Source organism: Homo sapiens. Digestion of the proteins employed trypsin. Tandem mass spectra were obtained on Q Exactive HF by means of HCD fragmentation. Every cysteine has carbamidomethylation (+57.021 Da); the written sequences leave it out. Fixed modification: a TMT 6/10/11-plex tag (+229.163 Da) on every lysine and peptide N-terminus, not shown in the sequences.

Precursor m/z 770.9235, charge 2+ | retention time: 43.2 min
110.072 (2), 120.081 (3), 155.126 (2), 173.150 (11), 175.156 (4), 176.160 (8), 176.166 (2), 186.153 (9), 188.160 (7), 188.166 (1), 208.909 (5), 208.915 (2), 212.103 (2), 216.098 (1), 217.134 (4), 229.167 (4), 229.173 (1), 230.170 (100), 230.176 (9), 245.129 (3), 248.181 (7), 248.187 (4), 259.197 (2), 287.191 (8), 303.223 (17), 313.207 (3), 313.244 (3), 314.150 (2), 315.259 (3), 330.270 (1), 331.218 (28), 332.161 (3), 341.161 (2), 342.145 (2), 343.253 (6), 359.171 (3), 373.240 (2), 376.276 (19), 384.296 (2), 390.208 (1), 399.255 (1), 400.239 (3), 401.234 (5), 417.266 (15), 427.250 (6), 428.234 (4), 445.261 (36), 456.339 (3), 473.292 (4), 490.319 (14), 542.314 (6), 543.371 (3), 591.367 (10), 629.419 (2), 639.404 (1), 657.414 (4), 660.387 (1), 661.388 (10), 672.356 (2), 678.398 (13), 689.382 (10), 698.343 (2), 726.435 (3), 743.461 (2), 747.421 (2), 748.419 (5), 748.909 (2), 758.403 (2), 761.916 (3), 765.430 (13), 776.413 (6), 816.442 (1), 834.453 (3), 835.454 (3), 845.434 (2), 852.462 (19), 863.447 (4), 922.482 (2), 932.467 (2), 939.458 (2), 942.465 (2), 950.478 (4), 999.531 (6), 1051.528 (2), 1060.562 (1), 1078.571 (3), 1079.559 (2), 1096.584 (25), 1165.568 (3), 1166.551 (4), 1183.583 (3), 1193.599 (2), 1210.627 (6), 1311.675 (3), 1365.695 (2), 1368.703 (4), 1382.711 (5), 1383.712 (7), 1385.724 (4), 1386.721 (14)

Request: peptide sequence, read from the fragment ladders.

The precursor is at m/z 770.9235, its charge is 2+, and its neutral mass is 1539.832 Da.

y ions: C-terminus first, starting mass water plus a proton (19.018):
y1 376.276: +357.258 = K(+229.16)
y2 490.319: +114.043 = N
y3 591.367: +101.048 = T
y4 678.398: +87.031 = S
y5 765.430: +87.032 = S
y6 852.462: +87.032 = S
y7 999.531: +147.069 = F
y8 1096.584: +97.053 = P
y9 1210.627: +114.043 = N
Whole peptide (MH+) minus the last y ion: 330.21 = T with the terminal +229.16

b series, read from the N-terminus, beginning at a proton (1.007):
b1 331.218: +330.211 = T with the terminal +229.16
b2 445.261: +114.043 = N
b3 542.314: +97.053 = P
b4 689.382: +147.068 = F
b5 776.413: +87.031 = S
b6 863.447: +87.034 = S
b7 950.478: +87.031 = S
b8 1051.528: +101.050 = T
b9 1165.568: +114.040 = N
MH+ - H2O - last b ion: 357.26 = K(+229.16)

The peptide TNPFSSSTNK is the match, with a theoretical mass of 1539.830 Da.

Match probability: 99%
Fragment matches: y1 (376.276), y2 (490.319), y3 (591.367), y4 (678.398), y5 (765.430), y6 (852.462), y7 (999.531), y8 (1096.584), y9 (1210.627), b1 (331.218), b2 (445.261), b3 (542.314), b4 (689.382), b5 (776.413), b6 (863.447), b7 (950.478), b8 (1051.528), b9 (1165.568), y2-17 (473.292), y4-18 (660.387), y5-18 (747.421), y6-18 (834.453), y8-18 (1078.571), y8-17 (1079.559), y9-17 (1193.599), b2-18 (427.250), b2-17 (428.234), b4-17 (672.356), b5-18 (758.403), b6-18 (845.434), b7-18 (932.467), a1 (303.223), a2 (417.266), a4 (661.388), a5 (748.419), a6 (835.454), a7 (922.482), precursor-18(2+) (761.916), int. NP (212.103), int. TN (216.098), int. PF-28 (217.134), int. PF (245.129), int. PFS-18 (314.150), int. PFS (332.161), int. NPF (359.171), imm(F) (120.081), cleaved tag (230.170)